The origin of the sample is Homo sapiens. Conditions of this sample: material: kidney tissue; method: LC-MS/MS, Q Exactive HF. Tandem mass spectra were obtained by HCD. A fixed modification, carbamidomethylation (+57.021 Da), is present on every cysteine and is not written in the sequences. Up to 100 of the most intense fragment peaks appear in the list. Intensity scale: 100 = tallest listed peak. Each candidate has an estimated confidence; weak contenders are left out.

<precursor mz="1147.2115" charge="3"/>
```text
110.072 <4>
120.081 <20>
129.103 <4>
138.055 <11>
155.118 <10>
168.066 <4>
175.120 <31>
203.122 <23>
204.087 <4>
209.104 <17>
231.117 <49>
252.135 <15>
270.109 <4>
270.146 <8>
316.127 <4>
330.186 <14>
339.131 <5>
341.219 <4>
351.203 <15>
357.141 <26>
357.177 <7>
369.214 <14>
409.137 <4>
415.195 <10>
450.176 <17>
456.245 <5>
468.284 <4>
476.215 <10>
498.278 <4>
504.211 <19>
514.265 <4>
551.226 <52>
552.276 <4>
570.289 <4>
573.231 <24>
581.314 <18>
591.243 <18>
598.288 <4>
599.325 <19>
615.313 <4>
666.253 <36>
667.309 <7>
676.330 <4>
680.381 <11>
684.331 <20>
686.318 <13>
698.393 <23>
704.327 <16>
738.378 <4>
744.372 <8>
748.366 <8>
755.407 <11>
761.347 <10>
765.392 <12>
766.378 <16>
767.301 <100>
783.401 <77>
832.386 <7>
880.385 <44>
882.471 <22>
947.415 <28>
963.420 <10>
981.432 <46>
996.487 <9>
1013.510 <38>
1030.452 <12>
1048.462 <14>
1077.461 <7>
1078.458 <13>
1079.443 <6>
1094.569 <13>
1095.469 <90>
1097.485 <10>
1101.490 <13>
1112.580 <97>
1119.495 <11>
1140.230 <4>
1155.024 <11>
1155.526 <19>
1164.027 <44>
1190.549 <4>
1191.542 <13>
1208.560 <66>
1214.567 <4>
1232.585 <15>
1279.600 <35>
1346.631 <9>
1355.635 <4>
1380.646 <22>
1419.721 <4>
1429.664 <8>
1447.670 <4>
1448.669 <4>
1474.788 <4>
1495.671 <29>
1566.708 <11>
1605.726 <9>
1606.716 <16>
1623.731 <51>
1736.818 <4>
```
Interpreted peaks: y(1) +R at 175.120, y(3) +CD at 450.176, y(4) +T at 551.226, y(5) +D at 666.253, y(6) +T at 767.301, y(7) +I at 880.385, y(8) +T at 981.432, y(9) +N at 1095.469, y(10) +L at 1208.560, y(11) +A at 1279.600, y(12) +T at 1380.646, y(13) +D at 1495.671, y(14) +A at 1566.708, y(15) +G at 1623.731, y(16) +I at 1736.818, y(22)++ at 1164.027, b(2) +VM at 231.117, b(3) +V at 330.186, b(5) +PA at 498.278, b(6) +T at 599.325, b(7) +V at 698.393, b(10) +SNN at 1013.510, b(11) +V at 1112.580, y(8)-H2O at 963.420, y(9)-H2O at 1077.461, y(9)-NH3 at 1078.458, y(10)-H2O at 1190.549, y(10)-NH3 at 1191.542, y(15)-H2O at 1605.726, y(15)-NH3 at 1606.716, y(22)-H2O++ at 1155.024, y(22)-NH3++ at 1155.526, b(6)-H2O at 581.314, b(7)-H2O at 680.381, b(10)-NH3 at 996.487, b(11)-H2O at 1094.569, a(2) at 203.122, internal PAT-H2O at 252.135, internal PAT at 270.146, internal SNN at 316.127, internal PGSD at 357.141, internal IGAD at 357.177, internal VPAT at 369.214, internal VSNN at 415.195, internal PATVS at 456.245, internal PGSDF at 504.211, internal PATVSN at 570.289, internal PGSDFS at 591.243, imm F at 120.081
Best hit: VMVPATVSNNVPGSDFSIGADTALNTITDTCDR as its M+1 isotope (good)
Modifications: only the fixed ones | Calculated monoisotopic mass: 3437.6079 Da | Bonds covered: 22 of 32 | Order not shown by the fragments: V1-M2, P4-A5, S8-N10, P12-S17, C31-D32